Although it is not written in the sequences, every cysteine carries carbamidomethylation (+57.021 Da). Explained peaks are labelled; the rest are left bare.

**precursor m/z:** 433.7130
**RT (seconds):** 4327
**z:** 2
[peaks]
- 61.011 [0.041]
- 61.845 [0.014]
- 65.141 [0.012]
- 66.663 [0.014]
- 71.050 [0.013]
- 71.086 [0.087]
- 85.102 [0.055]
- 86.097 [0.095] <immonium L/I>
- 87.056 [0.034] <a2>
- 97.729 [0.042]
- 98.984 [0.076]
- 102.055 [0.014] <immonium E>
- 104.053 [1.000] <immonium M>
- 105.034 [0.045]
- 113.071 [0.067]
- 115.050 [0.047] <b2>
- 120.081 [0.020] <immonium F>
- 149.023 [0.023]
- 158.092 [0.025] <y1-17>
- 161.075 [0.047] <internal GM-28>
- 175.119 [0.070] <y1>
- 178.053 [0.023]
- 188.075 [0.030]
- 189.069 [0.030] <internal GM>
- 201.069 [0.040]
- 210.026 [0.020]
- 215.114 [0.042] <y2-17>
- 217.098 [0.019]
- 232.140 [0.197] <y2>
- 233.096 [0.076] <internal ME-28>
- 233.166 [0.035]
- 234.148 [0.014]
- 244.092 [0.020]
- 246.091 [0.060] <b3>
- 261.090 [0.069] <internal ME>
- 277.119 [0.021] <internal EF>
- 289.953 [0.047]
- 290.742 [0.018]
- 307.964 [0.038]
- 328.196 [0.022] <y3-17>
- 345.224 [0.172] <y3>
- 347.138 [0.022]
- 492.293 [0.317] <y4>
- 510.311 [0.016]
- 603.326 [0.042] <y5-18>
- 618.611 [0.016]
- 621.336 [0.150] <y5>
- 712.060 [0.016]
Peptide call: GGMEFIGR
How sure: 0.99
PTMs: none | Chemical formula: C37H59N11O11S | Calculated mass: 865.4116 Da | Intensity explained: 75% | Backbone bonds with an ion: 6 of 7 | Species: Chlamydomonas reinhardtii | Precursor neutral mass: 865.411 Da | Order not fixed by the main ion series: none

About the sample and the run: Sampled organism(s): Chlamydomonas reinhardtii. Methanol/ammonium acetate precipitation, DTT reduction, iodoacetamide alkylation, trypsin digestion; nanoLC (C18, 160 min gradient) on Q Exactive Plus, positive mode DDA, HCD top10. Proteins were cut into peptides with trypsin.